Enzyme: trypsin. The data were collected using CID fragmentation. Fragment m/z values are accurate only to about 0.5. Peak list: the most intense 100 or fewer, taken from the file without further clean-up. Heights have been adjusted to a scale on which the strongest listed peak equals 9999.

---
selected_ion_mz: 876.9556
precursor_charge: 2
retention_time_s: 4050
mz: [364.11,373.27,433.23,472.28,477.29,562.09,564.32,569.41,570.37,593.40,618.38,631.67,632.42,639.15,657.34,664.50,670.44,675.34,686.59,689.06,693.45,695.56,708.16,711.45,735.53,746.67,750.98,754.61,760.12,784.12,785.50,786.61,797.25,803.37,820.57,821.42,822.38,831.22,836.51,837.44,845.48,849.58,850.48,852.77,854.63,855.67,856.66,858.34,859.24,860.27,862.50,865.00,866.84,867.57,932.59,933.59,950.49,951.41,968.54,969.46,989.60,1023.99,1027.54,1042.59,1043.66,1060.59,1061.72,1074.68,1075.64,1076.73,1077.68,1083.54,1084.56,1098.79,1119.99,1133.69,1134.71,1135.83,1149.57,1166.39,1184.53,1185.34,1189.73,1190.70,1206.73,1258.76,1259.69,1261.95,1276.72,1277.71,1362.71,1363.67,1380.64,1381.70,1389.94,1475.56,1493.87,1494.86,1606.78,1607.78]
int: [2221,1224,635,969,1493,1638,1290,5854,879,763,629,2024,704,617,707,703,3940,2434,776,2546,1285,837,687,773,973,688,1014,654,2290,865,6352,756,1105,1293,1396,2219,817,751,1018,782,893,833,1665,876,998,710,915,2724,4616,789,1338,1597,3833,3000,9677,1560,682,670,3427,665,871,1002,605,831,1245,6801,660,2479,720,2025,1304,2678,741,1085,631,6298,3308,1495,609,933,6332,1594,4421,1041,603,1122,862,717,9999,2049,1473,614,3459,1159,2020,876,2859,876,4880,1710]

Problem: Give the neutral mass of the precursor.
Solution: 1751.897 Da, from (m/z − 1.00728) × 2.

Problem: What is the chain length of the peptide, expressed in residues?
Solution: The peptide has 15 residues.

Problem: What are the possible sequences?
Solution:
  AYEISEQFDTPVLLK	99%

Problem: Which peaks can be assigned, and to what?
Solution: 364.11 -> b(3) | 373.27 -> y(3) | 472.28 -> y(4) | 477.29 -> b(4) | 564.32 -> b(5) | 569.41 -> y(5) | 570.37 -> y(5) isotope | 670.44 -> y(6) | 675.34 -> b(6)-18 | 686.59 -> y(12)-18^2+ | 693.45 -> b(6) | 695.56 -> y(12)^2+ | 760.12 -> y(13)^2+ | 785.50 -> y(7) | 786.61 -> y(7) isotope | 803.37 -> b(7)-18 | 821.42 -> b(7) | 822.38 -> b(7) isotope | 867.57 -> p-18^2+ | 932.59 -> y(8) | 933.59 -> y(8) isotope | 950.49 -> b(8)-18 | 968.54 -> b(8) | 969.46 -> b(8) isotope | 1042.59 -> y(9)-18 | 1060.59 -> y(9) | 1061.72 -> y(9) isotope | 1083.54 -> b(9) | 1084.56 -> b(9) isotope | 1184.53 -> b(10) | 1185.34 -> b(10) isotope | 1189.73 -> y(10) | 1190.70 -> y(10) isotope | 1276.72 -> y(11) | 1277.71 -> y(11) isotope | 1362.71 -> b(12)-18 | 1380.64 -> b(12) | 1381.70 -> b(12) isotope | 1493.87 -> b(13) | 1494.86 -> b(13) isotope | 1606.78 -> b(14) | 1607.78 -> b(14) isotope